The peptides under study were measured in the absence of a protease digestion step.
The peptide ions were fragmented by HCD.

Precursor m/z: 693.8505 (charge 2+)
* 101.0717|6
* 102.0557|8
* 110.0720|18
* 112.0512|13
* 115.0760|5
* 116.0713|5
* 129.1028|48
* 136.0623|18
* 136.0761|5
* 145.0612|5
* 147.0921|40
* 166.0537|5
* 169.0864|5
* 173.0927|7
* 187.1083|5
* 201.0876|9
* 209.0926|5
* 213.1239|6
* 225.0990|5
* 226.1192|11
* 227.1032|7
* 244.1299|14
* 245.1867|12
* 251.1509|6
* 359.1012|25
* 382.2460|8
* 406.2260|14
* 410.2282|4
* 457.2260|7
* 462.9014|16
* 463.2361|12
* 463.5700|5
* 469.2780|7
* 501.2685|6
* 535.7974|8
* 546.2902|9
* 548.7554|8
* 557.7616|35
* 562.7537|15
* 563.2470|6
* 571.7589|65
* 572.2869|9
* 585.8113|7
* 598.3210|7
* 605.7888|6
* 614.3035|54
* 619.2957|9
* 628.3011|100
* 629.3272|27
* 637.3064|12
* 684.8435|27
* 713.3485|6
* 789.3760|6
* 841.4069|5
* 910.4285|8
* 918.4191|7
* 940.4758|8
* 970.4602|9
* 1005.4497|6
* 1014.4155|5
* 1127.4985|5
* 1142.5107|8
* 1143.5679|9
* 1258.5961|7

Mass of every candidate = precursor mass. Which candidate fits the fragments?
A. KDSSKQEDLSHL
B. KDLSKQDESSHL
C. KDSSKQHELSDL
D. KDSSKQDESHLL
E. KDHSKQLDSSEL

D

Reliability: confident
Peak annotations: 101.07 Q immonium | 102.06 E immonium | 110.07 H immonium | 225.10 SH internal | 226.12 b2-H2O | 227.10 b2-NH3 | 244.13 b2 | 245.19 y2 | 251.15 HL internal | 382.25 y3 | 469.28 y4 | 546.29 b5 | 562.75 b10-H2O++ | 563.25 b10-NH3++ | 571.76 b10++ | 572.29 y10++ | 598.32 y5 | 619.30 b11-H2O++ | 628.30 b11++ | 684.84 precursor-H2O++ | 713.35 y6 | 789.38 b7 | 841.41 y7 | 918.42 b8 | 1005.45 b9 | 1142.51 b10 | 1143.57 y10 | 1258.60 y11